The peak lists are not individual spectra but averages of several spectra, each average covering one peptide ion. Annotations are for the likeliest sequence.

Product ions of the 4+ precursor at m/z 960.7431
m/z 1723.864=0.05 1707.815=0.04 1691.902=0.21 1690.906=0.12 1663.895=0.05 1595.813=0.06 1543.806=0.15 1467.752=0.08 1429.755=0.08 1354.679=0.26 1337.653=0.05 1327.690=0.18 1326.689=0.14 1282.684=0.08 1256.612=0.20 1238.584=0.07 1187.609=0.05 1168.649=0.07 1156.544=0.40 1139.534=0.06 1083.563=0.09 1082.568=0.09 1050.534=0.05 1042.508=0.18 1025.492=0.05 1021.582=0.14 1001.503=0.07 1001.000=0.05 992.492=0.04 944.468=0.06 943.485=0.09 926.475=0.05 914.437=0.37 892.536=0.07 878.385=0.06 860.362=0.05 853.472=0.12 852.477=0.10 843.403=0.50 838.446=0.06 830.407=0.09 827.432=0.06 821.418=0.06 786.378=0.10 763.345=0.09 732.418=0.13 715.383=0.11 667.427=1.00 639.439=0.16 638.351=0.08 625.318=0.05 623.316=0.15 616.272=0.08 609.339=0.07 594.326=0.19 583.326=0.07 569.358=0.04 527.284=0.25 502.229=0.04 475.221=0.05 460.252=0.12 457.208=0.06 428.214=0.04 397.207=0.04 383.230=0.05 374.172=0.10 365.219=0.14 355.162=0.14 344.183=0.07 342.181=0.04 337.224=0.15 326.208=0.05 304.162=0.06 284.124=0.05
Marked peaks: 304.162 -> y2 +ER; 460.252 -> y4 +GV; 623.316 -> y5 +Y; 786.378 -> y6 +Y; 843.403 -> y7 +G; 914.437 -> y8 +A; 1042.508 -> y9 +Q; 1156.544 -> y10 +N; 1354.679 -> y12 +VV; 1467.752 -> y13 +I; 1595.813 -> y14 +Q; 1723.864 -> y15 +Q; 667.427 -> b6; 892.536 -> b8 +PQ; 1021.582 -> b9 +E; 1168.649 -> b10 +F; 1282.684 -> b11 +N; 1429.755 -> b12 +F; 715.383 -> b12(2+); 1543.806 -> b13 +N; 1238.584 -> y11-17; 1337.653 -> y12-17; 1001.000 -> b17-17(2+); 1050.534 -> b18-17(2+); 639.439 -> a6; 342.181 -> int. VNQ; 355.162 -> int. PQE; 374.172 -> int. PFE; 475.221 -> int. PFET; 502.229 -> int. PQEF; 616.272 -> int. PQEFN; 763.345 -> int. PQEFNF; 1001.503 -> b17-17(2+) iso1
Candidate: RQLGLVPQEFNFNPFETVQQIVVNQAGYYGVER
P(correct): 99%
Chemical formula: C175H263N47O51
Calculated mass: 3838.9431 Da
Intensity explained: 58%
Cleavages seen: 19 of 32
Residues the ladder does not order: R1-V6, P7-Q8, P14-V18, G30-V31, E32-R33

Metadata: Material from Escherichia coli was analysed. Precursors were fragmented using HCD.